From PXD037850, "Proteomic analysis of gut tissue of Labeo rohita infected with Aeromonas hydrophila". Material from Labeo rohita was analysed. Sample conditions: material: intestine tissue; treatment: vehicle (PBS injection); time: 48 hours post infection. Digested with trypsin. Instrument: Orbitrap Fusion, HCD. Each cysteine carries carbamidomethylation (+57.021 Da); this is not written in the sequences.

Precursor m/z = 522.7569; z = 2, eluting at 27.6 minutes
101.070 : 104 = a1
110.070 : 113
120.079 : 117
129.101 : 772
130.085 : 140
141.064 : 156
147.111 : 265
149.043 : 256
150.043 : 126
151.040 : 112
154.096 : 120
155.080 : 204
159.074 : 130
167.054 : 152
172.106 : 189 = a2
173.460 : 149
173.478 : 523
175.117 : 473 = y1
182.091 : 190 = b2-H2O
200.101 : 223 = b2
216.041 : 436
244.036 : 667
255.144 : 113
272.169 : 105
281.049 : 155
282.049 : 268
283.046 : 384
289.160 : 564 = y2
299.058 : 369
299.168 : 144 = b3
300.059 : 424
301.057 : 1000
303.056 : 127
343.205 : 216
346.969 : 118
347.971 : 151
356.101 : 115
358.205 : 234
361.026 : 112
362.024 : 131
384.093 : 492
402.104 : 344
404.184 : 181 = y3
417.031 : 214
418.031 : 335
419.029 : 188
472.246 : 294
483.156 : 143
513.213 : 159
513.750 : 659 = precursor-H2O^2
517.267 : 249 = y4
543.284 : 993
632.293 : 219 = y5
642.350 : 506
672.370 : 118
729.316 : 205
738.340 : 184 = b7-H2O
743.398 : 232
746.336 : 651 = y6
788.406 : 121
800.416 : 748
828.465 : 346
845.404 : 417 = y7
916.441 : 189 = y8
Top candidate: QAVNDLDNR
How sure: high
PTMs: none
Monoisotopic mass: 1043.4996 Da
Matched intensity: 25%
Residues the ladder does not order: none